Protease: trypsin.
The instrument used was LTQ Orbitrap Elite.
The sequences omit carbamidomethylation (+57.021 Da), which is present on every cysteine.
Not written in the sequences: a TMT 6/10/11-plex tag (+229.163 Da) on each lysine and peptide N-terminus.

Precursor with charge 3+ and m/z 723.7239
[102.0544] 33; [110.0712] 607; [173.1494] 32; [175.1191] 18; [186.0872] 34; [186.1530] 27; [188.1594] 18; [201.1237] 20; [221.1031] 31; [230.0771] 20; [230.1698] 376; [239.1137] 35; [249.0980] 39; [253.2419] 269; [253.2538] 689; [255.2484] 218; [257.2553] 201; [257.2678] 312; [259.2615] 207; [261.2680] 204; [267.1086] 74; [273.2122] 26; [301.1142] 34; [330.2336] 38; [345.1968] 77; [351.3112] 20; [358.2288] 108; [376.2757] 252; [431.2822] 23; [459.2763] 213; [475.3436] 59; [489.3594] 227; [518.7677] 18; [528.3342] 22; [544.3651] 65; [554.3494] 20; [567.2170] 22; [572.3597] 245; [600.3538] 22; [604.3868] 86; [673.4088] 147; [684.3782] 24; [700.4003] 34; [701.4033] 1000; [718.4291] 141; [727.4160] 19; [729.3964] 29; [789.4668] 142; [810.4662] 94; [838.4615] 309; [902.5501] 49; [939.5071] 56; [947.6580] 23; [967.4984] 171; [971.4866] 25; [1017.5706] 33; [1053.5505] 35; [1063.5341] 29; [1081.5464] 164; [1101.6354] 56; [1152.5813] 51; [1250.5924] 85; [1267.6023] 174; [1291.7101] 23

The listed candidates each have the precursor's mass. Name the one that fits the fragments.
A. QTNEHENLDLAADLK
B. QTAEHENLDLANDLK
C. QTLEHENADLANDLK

C, i.e. QTLEHENADLANDLK. Ion matches (b and y): 5 for A, 11 for B and 16 for C.

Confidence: 99%
Peak labels:
701.4033  b4
110.0712  imm. H
230.1698  whole tag
838.4615  b5
376.2757  y1
572.3597  b3
489.3594  y2
459.2763  b2
1267.6023  b9
967.4984  b6
1081.5464  b7
673.4088  a4
789.4668  y5
718.4291  y4
358.2288  b1
810.4662  a5
604.3868  y3
1250.5924  b9-NH3
267.1086  int(EH)
544.3651  a3
939.5071  a6
1152.5813  b8
902.5501  y6
249.0980  int(EH-H2O)
330.2336  a1
239.1137  int(EH-CO)
1053.5505  a7
186.0872  int(NA)
301.1142  int(NAD)
102.0544  imm. E
1017.5706  y7
1063.5341  b7-H2O
684.3782  b4-NH3
431.2822  a2
230.0771  int(ND)
554.3494  b3-H2O